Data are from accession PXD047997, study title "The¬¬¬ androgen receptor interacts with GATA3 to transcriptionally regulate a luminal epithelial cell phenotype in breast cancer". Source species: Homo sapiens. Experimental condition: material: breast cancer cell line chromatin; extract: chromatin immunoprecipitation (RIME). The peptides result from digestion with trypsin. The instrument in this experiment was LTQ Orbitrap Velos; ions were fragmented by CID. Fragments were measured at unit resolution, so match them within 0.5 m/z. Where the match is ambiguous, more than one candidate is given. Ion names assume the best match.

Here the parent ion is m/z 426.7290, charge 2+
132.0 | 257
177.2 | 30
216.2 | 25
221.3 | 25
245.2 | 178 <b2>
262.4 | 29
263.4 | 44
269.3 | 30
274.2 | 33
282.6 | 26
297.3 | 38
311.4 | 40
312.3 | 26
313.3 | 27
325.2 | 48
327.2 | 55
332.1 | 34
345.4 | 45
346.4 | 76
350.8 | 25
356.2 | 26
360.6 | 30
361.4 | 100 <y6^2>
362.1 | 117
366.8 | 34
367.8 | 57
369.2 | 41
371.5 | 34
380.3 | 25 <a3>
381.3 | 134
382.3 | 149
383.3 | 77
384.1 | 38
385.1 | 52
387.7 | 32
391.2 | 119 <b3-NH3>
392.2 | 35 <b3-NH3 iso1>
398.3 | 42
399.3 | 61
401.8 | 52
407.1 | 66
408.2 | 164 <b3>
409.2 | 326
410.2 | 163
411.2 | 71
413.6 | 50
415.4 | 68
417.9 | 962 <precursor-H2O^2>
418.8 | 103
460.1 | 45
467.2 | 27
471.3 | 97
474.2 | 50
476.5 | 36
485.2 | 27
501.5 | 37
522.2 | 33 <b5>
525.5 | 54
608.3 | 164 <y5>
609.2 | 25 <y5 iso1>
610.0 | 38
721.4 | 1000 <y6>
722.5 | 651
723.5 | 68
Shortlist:
#1 MLYGGRR | 80%